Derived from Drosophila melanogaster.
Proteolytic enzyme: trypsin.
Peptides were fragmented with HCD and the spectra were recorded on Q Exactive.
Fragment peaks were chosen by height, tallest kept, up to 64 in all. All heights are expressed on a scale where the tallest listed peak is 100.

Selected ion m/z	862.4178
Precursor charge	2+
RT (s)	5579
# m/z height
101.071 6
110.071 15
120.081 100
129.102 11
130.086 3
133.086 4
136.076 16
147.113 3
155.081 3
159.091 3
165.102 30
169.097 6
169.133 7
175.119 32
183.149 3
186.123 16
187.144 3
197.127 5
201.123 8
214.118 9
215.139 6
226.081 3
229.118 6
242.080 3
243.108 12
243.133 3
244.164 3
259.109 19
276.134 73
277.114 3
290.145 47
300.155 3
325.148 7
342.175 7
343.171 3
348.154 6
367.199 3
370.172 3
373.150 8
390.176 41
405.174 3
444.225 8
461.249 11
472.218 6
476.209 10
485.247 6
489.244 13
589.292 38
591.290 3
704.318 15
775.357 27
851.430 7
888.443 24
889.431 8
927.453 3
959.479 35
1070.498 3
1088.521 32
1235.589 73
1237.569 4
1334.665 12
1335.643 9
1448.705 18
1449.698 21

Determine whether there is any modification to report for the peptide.
No, none to report.

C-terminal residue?
It is arginine (R).

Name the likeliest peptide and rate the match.
1. FQNVFEALADIADDR	99%

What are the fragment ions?
  175.119 y1
  290.145 y2
  405.174 y3
  476.209 y4
  589.292 y5
  704.318 y6
  775.357 y7
  888.443 y8
  959.479 y9
  1088.521 y10
  1235.589 y11
  1334.665 y12
  1448.705 y13
  276.134 b2
  390.176 b3
  489.244 b4
  259.109 b2-NH3
  373.150 b3-NH3
  472.218 b4-NH3
  461.249 a4
  186.123 internal NV-CO
  201.123 internal DI-CO
  214.118 internal NV
  229.118 internal DI
  243.108 internal QN
  300.155 internal LAD
  342.175 internal QNV
  348.154 internal FEA
  101.071 imm. Q
  120.081 imm. F
  1449.698 y13 iso1

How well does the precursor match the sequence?
Computed m/z 862.4179, giving -0.2 ppm error.

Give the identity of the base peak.
m/z 120.081 is imm. F: the immonium ion of phenylalanine.